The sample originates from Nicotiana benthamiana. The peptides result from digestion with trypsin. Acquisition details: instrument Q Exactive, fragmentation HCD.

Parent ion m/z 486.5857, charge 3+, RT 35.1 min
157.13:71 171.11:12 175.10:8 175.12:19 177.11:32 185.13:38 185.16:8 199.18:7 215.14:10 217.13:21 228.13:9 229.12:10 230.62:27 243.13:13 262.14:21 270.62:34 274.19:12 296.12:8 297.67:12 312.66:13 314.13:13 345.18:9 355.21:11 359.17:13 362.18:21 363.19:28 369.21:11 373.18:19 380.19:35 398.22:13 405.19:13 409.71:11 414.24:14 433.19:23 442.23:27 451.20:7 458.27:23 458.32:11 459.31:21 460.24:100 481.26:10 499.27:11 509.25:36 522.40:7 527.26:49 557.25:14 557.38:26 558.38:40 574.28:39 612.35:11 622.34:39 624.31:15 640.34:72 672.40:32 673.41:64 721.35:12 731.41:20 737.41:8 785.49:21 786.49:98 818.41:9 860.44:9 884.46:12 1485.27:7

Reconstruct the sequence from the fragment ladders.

From precursor m/z 486.5857 and charge 3+, the neutral mass comes to 1456.735 Da.

y series from the C-terminal end, starting value H2O + H+ (19.018):
y2 262.14: +243.12 = tentatively D + K, or R + S, order unknown
y3 363.19: +101.05 = T
y4 460.24: +97.05 = P
y5 574.28: +114.04 = N
y6 721.35: +147.07 = F
y7 818.41: +97.06 = P
Final y -> MH+: 639.33 = a stretch of undetermined residues

b series from the N-terminal end, starting value H+ (1.007):
b2 243.13: +242.12 = tentatively E + L/I, or K + N, order unknown
b3 380.19: +137.06 = H
b4 527.26: +147.07 = F
b5 640.34: +113.08 = L/I
b6 737.41: +97.07 = P
b7 884.46: +147.05 = F

So far the sequence reads <gap 242.12>HFLPFNPT<gap 243.12>, with masses in place of the unread parts. Leu and Ile weigh the same, so both are written L.

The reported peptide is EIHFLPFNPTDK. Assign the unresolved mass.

242.12: EI, 242.127 by calculation
243.12: DK, 243.122 by calculation
Calculated mass 1456.735 Da; observed 1456.735 Da.

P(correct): 0.99
Interpreted peaks: {"215.14": "a2", "230.62": "y4(2+)", "243.13": "b2", "262.14": "y2", "296.12": "internal PTD-18", "314.13": "internal PTD", "345.18": "y3-18", "359.17": "internal PFN", "362.18": "b3-18", "363.19": "y3", "369.21": "b6(2+)", "380.19": "b3", "398.22": "internal IHF", "409.71": "y7(2+)", "442.23": "y4-18", "460.24": "y4", "499.27": "a4", "509.25": "b4-18", "527.26": "b4", "557.25": "y5-17", "574.28": "y5", "612.35": "a5", "622.34": "b5-18", "640.34": "b5", "721.35": "y6", "737.41": "b6", "818.41": "y7", "884.46": "b7"}